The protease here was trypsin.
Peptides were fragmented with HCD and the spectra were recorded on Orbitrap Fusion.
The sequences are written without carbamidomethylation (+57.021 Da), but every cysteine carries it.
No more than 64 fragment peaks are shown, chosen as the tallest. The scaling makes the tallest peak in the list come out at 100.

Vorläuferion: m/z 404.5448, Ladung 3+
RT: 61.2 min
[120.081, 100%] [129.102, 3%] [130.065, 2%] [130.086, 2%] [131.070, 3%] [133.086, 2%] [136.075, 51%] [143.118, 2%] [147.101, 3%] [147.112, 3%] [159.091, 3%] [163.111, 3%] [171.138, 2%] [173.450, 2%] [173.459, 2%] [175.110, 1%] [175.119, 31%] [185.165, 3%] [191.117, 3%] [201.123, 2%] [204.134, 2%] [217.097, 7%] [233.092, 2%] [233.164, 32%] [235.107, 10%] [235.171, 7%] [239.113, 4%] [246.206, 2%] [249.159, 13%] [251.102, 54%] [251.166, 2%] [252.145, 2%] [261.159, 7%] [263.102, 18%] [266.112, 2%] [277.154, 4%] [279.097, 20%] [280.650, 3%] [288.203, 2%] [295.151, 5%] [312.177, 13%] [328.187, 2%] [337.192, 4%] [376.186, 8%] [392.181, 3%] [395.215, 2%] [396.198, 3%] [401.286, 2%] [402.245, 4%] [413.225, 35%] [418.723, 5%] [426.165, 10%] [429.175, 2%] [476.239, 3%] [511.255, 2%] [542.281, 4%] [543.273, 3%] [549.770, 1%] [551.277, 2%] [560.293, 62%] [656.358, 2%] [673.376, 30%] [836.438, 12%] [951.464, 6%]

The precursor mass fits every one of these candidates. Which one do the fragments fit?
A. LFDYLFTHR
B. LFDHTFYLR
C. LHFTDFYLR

A

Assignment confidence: very strong, 99%
Assignments: 120.08 = immonium F | 136.08 = immonium Y | 175.12 = y1 | 233.16 = a2 | 235.11 = internal FD-28 | 239.11 = internal TH | 249.16 = internal YL-28 | 251.10 = internal DY-28 | 261.16 = b2 | 263.10 = internal FD | 277.15 = internal YL | 279.10 = internal DY | 280.65 = y4^2 | 295.15 = y2-17 | 312.18 = y2 | 328.19 = y5-18^2 | 337.19 = y5^2 | 376.19 = b3 | 392.18 = internal DYL | 395.22 = y3-18 | 396.20 = y3-17 | 413.23 = y3 | 418.72 = y6^2 | 426.17 = internal FDY | 476.24 = y7^2 | 542.28 = y4-18 | 549.77 = y8^2 | 560.29 = y4 | 673.38 = y5 | 836.44 = y6 | 951.46 = y7